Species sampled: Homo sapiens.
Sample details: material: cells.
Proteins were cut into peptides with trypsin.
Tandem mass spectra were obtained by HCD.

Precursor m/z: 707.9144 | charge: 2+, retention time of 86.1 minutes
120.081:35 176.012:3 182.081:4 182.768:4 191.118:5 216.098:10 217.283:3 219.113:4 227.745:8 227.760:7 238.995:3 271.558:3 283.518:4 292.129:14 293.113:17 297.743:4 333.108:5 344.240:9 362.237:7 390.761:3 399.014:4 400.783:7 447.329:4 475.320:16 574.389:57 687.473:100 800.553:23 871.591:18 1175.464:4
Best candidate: [+304.2071]-GLVLIAFSQY [almost certain]
Mods: a TMTpro tag on the N-terminus | Formula: C62[13C]7H108N12[15N]2O17 | Calculated monoisotopic mass: 1413.8192 Da | Error: -3.5 ppm | Intensity explained: 82% | Backbone bonds with an ion: 7 of 9 | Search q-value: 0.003 | From protein: Albumin (ALB, P02769) | Organism: Bos taurus | Neutral mass: 1413.814 Da | Order not fixed by the main ion series: F7-Q9
What each peak is: b4 687.473 | b3 574.389 | imm. F 120.081 | b5 800.553 | b6 871.591 | y2-NH3 293.113 | b2 475.320 | y2-H2O 292.129 | int. SQ 216.098 | b1 362.237 | int. AF-CO 191.118 | int. AF 219.113 | y1 182.081 | a2 447.329